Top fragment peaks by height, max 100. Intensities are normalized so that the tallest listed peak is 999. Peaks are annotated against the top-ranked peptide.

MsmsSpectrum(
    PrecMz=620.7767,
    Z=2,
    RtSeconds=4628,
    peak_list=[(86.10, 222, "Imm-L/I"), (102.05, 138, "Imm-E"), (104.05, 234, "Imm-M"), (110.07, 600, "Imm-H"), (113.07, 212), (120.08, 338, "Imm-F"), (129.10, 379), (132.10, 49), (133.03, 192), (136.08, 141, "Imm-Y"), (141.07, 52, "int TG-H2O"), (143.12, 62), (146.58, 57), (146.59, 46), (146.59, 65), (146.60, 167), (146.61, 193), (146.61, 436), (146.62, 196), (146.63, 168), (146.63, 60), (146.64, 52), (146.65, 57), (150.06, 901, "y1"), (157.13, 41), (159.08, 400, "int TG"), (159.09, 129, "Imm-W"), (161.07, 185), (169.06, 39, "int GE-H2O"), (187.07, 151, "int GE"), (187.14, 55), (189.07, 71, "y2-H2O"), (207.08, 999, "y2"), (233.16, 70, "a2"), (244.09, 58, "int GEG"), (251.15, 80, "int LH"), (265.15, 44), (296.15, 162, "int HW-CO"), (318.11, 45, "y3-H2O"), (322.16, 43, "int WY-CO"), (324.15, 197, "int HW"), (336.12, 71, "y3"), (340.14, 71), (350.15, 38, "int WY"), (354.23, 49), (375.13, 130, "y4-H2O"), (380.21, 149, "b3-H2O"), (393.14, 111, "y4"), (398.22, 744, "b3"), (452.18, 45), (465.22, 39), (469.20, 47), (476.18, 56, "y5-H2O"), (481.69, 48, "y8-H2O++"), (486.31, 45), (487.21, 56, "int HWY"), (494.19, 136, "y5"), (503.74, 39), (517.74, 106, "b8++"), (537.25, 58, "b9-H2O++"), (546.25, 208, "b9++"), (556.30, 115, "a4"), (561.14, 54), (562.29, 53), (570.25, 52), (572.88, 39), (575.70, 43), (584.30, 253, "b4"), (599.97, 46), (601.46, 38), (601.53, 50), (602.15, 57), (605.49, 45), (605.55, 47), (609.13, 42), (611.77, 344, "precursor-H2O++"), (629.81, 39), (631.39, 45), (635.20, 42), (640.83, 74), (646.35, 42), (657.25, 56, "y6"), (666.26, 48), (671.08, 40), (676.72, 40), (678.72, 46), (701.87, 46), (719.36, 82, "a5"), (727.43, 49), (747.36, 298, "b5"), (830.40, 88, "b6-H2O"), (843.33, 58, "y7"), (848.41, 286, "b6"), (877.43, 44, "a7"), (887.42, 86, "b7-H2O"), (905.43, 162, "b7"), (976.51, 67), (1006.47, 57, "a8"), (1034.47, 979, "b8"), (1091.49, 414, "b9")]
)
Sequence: FLHWYTGEGM
Confidence: confident, 99%
Next best: none found
Chemical formula: C59H77N13O15S
Theoretical neutral mass: 1239.5383 Da
Intensity explained: 71%
Bond coverage: 7 of 9
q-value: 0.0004
Residues whose order the peaks leave open: F1-H3

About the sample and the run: Organism: Homo sapiens. Sample details: run type: fraction series; strain: SK-N-MC expressing HLA-A*02:01; material: cells; health: Ewing sarcoma; treatment: interferon gamma; dose: 100 IU/mL; time: 24 h; extract: HLA class I peptides (bb7.2 immunoprecipitation); fraction: 7. Digestion: none; peptides measured without protease treatment. Acquired on Orbitrap Fusion with HCD.